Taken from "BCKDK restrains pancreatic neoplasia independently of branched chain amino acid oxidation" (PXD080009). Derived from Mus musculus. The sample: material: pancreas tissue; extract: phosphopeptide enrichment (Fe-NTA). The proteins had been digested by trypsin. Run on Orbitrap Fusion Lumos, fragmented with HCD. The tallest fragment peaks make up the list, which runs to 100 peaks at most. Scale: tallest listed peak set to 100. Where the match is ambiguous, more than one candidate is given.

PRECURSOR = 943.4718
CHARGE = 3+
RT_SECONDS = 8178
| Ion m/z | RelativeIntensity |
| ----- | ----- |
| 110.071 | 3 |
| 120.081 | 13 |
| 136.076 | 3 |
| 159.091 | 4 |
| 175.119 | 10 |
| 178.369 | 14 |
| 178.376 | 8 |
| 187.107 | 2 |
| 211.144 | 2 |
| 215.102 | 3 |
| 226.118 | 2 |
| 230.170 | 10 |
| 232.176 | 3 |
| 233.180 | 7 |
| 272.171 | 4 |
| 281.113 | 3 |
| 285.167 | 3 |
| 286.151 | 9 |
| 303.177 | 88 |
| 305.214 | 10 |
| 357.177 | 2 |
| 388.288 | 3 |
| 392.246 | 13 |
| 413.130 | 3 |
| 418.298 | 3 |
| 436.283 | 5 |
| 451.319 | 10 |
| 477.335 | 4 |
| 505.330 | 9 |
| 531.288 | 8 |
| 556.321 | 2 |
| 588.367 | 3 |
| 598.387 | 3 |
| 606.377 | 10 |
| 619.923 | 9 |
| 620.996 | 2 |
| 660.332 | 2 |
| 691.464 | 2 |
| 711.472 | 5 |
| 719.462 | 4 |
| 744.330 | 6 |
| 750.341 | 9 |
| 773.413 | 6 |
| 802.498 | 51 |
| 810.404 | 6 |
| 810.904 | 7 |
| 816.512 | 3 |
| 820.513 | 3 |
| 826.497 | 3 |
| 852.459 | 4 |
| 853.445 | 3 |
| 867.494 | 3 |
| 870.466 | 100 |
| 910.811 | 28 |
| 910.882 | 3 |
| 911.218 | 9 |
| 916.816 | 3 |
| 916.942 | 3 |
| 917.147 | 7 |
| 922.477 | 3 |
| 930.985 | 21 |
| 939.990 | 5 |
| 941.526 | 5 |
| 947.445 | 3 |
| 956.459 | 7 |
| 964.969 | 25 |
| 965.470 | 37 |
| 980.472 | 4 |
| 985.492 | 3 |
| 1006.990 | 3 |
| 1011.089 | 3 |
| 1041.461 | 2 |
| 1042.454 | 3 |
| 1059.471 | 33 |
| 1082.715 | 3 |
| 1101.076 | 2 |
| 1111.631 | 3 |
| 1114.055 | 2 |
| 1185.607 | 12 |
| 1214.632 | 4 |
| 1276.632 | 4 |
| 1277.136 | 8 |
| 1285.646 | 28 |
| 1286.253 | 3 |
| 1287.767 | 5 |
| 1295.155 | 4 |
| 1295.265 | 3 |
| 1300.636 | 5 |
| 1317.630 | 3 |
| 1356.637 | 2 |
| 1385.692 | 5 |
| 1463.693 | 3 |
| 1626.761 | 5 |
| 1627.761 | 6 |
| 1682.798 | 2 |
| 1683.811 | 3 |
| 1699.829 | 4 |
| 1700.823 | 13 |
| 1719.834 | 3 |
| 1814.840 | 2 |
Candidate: (tmtpro)-SITIT(ph)PPDRYDSLDPLELDQR (confident, 99%)
Mods: a TMTpro tag on the N-terminus and phosphorylation on T5 | Chemical formula: C114[13C]7H196N29[15N]2O44P | Precursor mass error: -1.1 ppm | Explained intensity: 62% | Protein: RAC-beta serine/threonine-protein kinase (Akt2, Q60823) | Protein's organism: Mus musculus | Observed mass: 2827.394 Da | Cleavage: one end was not made by the enzyme | Stretches of unproven order: P6-D8, S12-L13, L18-D19
Peak identities: 136.076 is imm Y, 175.119 is y1, 211.144 is int(PL), 285.167 is y2-H2O, 286.151 is y2-NH3, 303.177 is y2, 305.214 is intact tag, 357.177 is int(LDQ), 392.246 is b1, 477.335 is a2, 505.330 is b2, 531.288 is y4, 588.367 is b3-H2O, 606.377 is b3, 660.332 is y5, 691.464 is a4, 719.462 is b4, 744.330 is int(PPDRYD), 773.413 is y6, 802.498 is b5-H3PO4, 810.404 is y13++, 810.904 is y13++ isotope, 852.459 is y7-H2O, 853.445 is y7-NH3, 870.466 is y7, 910.811 is precursor-H3PO4+++, 930.985 is b14-H3PO4++, 956.459 is y16-NH3++, 964.969 is y16++, 965.470 is y16++ isotope, 985.492 is y8, 1111.631 is b8-H3PO4, 1185.607 is y10, 1214.632 is b19-H3PO4++, 1300.636 is y11, 1463.693 is y12, 1626.761 is b11-NH3, 1627.761 is b11-NH3 isotope, 1814.840 is y15-NH3